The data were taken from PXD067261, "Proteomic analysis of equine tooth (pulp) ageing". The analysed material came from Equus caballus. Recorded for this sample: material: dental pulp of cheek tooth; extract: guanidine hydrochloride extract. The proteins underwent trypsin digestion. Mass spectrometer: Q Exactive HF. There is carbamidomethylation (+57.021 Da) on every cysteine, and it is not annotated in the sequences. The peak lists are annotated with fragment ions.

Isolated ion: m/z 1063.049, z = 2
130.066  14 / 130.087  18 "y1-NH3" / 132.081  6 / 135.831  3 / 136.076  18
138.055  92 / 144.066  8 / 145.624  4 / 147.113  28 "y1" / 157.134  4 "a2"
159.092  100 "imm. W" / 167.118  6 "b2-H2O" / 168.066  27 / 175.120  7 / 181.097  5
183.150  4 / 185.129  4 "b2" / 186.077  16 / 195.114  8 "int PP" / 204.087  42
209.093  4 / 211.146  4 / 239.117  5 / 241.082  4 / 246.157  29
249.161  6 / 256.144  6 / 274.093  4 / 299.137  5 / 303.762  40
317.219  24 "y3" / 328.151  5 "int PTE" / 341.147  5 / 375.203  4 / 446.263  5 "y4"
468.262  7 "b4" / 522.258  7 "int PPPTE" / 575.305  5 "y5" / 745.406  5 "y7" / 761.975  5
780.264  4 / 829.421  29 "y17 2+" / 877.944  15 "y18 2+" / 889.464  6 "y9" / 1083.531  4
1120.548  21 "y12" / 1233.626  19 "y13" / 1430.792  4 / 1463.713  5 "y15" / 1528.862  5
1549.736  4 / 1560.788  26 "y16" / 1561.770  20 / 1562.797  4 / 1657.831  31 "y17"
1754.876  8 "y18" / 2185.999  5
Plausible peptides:
* IAWPPPTELGSSGSGLEEGIK, probability 0.99
PTMs: none; Theoretical neutral mass: 2124.0739 Da; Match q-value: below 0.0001; Protein: LIM domain and actin binding 1 (LIMA1, F6R0Q5); Residues: 531-551; Taxon: Equus caballus